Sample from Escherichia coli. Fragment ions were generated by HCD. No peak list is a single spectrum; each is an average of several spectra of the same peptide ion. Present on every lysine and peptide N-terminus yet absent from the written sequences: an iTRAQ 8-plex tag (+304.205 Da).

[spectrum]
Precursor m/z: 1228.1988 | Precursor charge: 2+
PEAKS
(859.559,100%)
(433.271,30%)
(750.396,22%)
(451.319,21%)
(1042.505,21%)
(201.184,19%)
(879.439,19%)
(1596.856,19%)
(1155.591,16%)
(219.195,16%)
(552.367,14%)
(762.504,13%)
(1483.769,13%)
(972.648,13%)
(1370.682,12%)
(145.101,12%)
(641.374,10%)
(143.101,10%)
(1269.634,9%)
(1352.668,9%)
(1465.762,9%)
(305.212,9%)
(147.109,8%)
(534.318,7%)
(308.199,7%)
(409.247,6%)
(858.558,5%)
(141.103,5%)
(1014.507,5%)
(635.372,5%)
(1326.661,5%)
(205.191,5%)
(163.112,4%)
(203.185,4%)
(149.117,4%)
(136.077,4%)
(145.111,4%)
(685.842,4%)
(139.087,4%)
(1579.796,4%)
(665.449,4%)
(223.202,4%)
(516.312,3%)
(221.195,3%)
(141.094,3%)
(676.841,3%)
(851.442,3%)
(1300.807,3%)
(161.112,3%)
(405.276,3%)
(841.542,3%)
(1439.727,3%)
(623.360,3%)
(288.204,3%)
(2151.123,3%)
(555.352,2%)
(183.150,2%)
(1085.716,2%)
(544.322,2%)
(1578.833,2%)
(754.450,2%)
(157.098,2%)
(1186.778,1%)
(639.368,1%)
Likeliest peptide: QTTDEYINTILPPLTK (99%)
Monoisotopic mass: 2454.3831 Da
Explained intensity: 71%
Bonds covered: 15 of 15
Species: Escherichia coli
Order taken from the database: none
Peaks accounted for:
- 136.077: imm. Y
- 305.212: whole tag
- 308.199: int(LPP)
- 405.276: a1
- 409.247: int(PPLT)
- 433.271: b1
- 451.319: y1
- 516.312: b2-18
- 534.318: b2
- 552.367: y2
- 635.372: b3
- 665.449: y3
- 750.396: b4
- 762.504: y4
- 841.542: y5-18
- 851.442: a5
- 859.559: y5
- 879.439: b5
- 972.648: y6
- 1014.507: a6
- 1042.505: b6
- 1085.716: y7
- 1155.591: b7
- 1186.778: y8
- 1269.634: b8
- 1300.807: y9
- 1352.668: b9-18
- 1370.682: b9
- 1465.762: b10-18
- 1483.769: b10
- 1578.833: b11-18
- 1596.856: b11